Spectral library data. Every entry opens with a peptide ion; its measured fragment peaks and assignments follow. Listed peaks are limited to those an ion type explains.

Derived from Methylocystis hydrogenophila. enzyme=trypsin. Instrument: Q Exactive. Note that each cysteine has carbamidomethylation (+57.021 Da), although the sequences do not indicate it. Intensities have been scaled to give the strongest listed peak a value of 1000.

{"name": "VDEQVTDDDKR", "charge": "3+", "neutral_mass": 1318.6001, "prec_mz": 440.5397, "masses": [101.071, 102.056, 175.119, 187.108, 209.624, 215.103, 217.082, 240.098, 245.076, 258.108, 303.214, 324.652, 355.124, 373.135, 375.175, 418.239, 424.710, 472.205, 479.732, 480.226, 488.740, 533.268, 544.253, 553.260, 602.263, 610.772, 648.295, 731.332, 749.342, 848.411, 959.442, 976.466], "heights": [264, 94, 177, 284, 77, 308, 267, 207, 307, 146, 573, 54, 71, 348, 274, 100, 145, 130, 152, 281, 113, 182, 199, 95, 67, 237, 311, 67, 1000, 501, 72, 83], "label": ["immonium Q", "immonium E", "y(1)", "a(2)", "y(3)++", "b(2)", "TD internal", "EQ-H2O internal", "DE internal", "EQ internal", "y(2)", "y(5)++", "DEQ-H2O internal", "DEQ internal", "y(6)++", "y(3)", "y(7)++", "b(4)", "y(8)-H2O++", "y(8)-NH3++", "y(8)++", "y(4)", "y(9)-H2O++", "y(9)++", "y(10)-NH3++", "y(10)++", "y(5)", "y(6)-H2O", "y(6)", "y(7)", "y(8)-NH3", "y(8)"]}
Match confidence: very strong

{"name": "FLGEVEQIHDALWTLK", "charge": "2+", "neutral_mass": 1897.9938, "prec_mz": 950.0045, "masses": [147.113, 159.092, 233.165, 260.197, 261.160, 286.140, 300.156, 318.181, 361.245, 419.230, 447.224, 547.326, 677.366, 726.898, 731.447, 803.397, 819.928, 846.465, 876.473, 941.004, 983.531, 1096.617, 1224.677, 1239.608, 1352.684, 1353.713, 1452.786, 1538.763, 1638.851], "heights": [293, 207, 707, 292, 452, 226, 151, 284, 435, 138, 435, 372, 139, 230, 270, 198, 575, 385, 175, 181, 1000, 454, 339, 180, 306, 798, 285, 145, 298], "label": ["y(1)", "immonium W", "a(2)", "y(2)", "b(2)", "GEV internal", "LGE internal", "b(3)", "y(3)", "a(4)", "b(4)", "y(4)", "y(11)++", "y(12)++", "y(6)", "b(7)", "y(14)++", "y(7)", "y(15)++", "precursor-H2O++", "y(8)", "y(9)", "y(10)", "b(11)", "b(12)", "y(11)", "y(12)", "b(13)", "y(14)"]}
Match confidence: very strong